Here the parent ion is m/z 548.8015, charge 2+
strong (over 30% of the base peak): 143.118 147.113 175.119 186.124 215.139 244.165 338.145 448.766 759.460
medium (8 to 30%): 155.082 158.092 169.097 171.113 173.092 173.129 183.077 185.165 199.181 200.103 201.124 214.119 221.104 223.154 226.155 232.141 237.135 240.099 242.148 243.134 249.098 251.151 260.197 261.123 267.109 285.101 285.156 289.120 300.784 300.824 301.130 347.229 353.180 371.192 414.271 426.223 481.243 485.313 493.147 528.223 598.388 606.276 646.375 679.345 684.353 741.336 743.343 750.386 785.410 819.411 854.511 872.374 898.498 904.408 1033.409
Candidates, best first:
* AEHLDLASLK	confident
Mods: none
Chemical formula: C48H81N13O16
Precursor error: -3.6 ppm
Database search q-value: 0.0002
Order not shown by the fragments: A1-E2, D5-L6
Fragment annotation: 147.113 [y1] | 173.092 [a2] | 183.077 [b2-H2O] | 260.197 [y2] | 338.145 [b3] | 347.229 [y3] | 448.766 [y8^2] | 646.375 [y6] | 679.345 [b6] | 750.386 [b7] | 759.460 [y7]

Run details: The specimen is from Rattus norvegicus. Liver homogenized in sodium deoxycholate buffer, reduced/alkylated (TCEP, chloroacetamide), trypsin digested, SDB-RPS StageTip cleanup; nanoLC C18 120 min gradient, Q Exactive HF-X DDA top20 HCD positive mode; MaxQuant LFQ. Experimental condition: strain: Sprague-Dawley; material: liver; treatment: none (standard diet alone); dose: 0 mg/kg body weight; medium: standard diet; time: 12 weeks. The protease here was trypsin. How were the ions fragmented? By HCD.